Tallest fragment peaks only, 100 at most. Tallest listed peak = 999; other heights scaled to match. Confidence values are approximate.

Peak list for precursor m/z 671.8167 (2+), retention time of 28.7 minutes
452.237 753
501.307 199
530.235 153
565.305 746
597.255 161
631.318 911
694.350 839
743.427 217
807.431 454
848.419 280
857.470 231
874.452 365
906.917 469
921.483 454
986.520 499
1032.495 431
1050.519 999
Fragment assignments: 565.305 = y5, 694.350 = y6 +E, 807.431 = y7 +L, 921.483 = y8 +N, 1050.519 = y9 +E, 501.307 = y5-CH4SO, 452.237 = y8-H2O²⁺, 986.520 = y9-CH4SO, 1032.495 = y9-H2O
ID: YEENLELSM(ox)AK
Conf.: almost certain, 99%
Mods: oxidation on M9
Elemental formula: C57H91N13O22S
Monoisotopic mass: 1341.6122 Da
Precursor error: +4.9 ppm
Bond coverage: 5 of 10
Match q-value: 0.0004
Measured neutral mass: 1341.619 Da
Residues whose order the peaks leave open: Y1-E2, L7-K11

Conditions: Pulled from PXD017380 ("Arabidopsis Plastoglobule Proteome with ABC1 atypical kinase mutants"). Sample species: Arabidopsis thaliana. Sample details: strain: Col-0; time: 2.5 weeks growth; medium: soil, 16 hour photoperiod. Digestion of the proteins employed trypsin. MS instrument: Q Exactive.